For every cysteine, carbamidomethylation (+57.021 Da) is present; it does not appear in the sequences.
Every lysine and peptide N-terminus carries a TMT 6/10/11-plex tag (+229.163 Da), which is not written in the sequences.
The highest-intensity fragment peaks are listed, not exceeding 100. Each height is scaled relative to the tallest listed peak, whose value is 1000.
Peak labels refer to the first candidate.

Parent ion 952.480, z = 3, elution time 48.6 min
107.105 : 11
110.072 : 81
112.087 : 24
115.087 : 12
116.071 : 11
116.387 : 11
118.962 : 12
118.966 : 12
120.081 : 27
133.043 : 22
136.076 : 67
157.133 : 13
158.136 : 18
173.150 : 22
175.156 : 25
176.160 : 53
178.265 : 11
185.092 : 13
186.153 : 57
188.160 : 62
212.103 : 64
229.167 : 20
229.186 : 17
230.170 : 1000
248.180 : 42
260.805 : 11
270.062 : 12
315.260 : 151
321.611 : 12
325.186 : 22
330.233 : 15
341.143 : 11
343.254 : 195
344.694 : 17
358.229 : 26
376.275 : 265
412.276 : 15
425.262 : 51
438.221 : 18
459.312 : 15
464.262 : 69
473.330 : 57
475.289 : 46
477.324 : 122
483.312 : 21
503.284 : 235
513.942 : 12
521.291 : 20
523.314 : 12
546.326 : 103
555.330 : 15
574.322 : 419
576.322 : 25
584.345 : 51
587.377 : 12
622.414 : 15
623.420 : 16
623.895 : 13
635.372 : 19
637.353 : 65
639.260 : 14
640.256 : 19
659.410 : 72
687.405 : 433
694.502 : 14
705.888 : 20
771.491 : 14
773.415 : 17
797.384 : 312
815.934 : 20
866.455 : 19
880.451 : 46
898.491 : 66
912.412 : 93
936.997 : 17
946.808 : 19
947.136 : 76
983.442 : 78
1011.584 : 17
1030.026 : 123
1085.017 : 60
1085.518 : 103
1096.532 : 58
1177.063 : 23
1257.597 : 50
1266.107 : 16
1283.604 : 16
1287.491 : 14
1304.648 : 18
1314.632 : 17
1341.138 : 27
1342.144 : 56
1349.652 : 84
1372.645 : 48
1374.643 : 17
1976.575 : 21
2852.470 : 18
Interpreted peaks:
376.275 y1 +K
477.324 y2 +T
637.353 y3 +C
797.384 y4 +C
912.412 y5 +D
983.442 y6 +A
1096.532 y7 +L
1085.017 y16 2+
343.254 b1 +L
503.284 b2 +C
574.322 b3 +A
687.405 b4 +I
1011.584 b7 +PNL
584.345 b8 2+ +R
705.888 b10 2+ +EN
815.934 b12 2+ +YG
880.451 b13 2+ +E
936.997 b14 2+ +L
1030.026 b16 2+ +AD
459.312 y2-H2O
315.260 a1
475.289 a2
546.326 a3
659.410 a4
946.808 prec-NH3 3+
212.103 int PN
325.186 int IPN
112.087 immonium R-NH3
133.043 immonium C(cam)
136.076 immonium Y
230.170 intact tag
1085.518 y16 2+ isotope
Likeliest peptide: LCAIPNLRENYGELADCCTK - 0.99
Modified residues: only the fixed ones | Monoisotopic mass: 2854.4182 Da | Cleavages seen: 15 of 19 | Source protein: Albumin (Alb, P07724) | Residues: 98-117 | Taxon: Mus musculus | Observed mass: 2854.418 Da | Order not fixed by the main ion series: P5-L7, E9-N10, Y11-G12

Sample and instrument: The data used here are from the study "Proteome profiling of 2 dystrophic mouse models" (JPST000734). The origin of the sample is Mus musculus. Experimental condition: strain: C57BL/6 background; material: tibialis anterior muscle; health: mixed: healthy and Duchenne muscular dystrophy models; multiplexed genotypes: wild type, mdx, mdx52 (3 mice each); fraction: IEF fraction 63. Protease used: trypsin. How were the spectra acquired? On Q Exactive, using HCD.